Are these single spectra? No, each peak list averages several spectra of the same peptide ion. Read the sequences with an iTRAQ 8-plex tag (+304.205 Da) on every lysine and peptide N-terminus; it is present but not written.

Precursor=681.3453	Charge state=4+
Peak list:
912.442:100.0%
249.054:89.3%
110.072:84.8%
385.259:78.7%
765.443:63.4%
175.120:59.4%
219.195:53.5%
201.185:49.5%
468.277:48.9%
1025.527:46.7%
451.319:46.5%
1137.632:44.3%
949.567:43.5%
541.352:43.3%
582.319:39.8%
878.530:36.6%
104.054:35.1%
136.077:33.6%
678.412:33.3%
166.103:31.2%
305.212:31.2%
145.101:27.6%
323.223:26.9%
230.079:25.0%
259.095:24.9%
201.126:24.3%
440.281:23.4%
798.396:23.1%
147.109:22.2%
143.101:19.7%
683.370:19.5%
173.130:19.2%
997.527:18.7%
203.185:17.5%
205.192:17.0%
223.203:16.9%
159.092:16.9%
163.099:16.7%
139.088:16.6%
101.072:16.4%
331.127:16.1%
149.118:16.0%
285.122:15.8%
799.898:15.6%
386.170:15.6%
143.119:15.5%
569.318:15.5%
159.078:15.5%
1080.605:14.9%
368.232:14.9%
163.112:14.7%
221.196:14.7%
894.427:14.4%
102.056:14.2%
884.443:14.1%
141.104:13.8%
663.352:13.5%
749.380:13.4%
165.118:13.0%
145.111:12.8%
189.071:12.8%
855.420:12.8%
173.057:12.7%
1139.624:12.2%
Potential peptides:
  YNTN(deam)GGIVTGDGMGMALSHGVPLR, probability 0.99
Intensity explained: 64%
Bond coverage: 19 of 23
Source protein: Fumarate reductase flavoprotein subunit (frdA, P00363)
Position in protein: 202-225
Residues whose order the peaks leave open: G10-D11, G12-M13, G20-V21, P22-L23
Ion assignments: y1 = 175.120, y3 = 385.259, y5 = 541.352, y6 = 678.412, y7 = 765.443, y8 = 878.530, y9 = 949.567, y10 = 1080.605, y11 = 1137.632, y11^2 = 569.318, y13^2 = 663.352, y15^2 = 749.380, y16^2 = 799.898, b1 = 468.277, b2 = 582.319, b3 = 683.370, b4 = 798.396, b5 = 855.420, b6 = 912.442, b7 = 1025.527, y3-NH3 = 368.232, b6-H2O = 894.427, a1 = 440.281, a6 = 884.443, a7 = 997.527, TG internal = 159.078, N(deam)G internal = 173.057, VT-CO internal = 173.130, GM internal = 189.071, VT internal = 201.126, N(deam)GG internal = 230.079, NTN(deam) internal = 331.127, imm. M = 104.054, imm. H = 110.072, imm. Y = 136.077, intact tag = 305.212

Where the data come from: The sample derives from Escherichia coli. How were the ions fragmented? By HCD.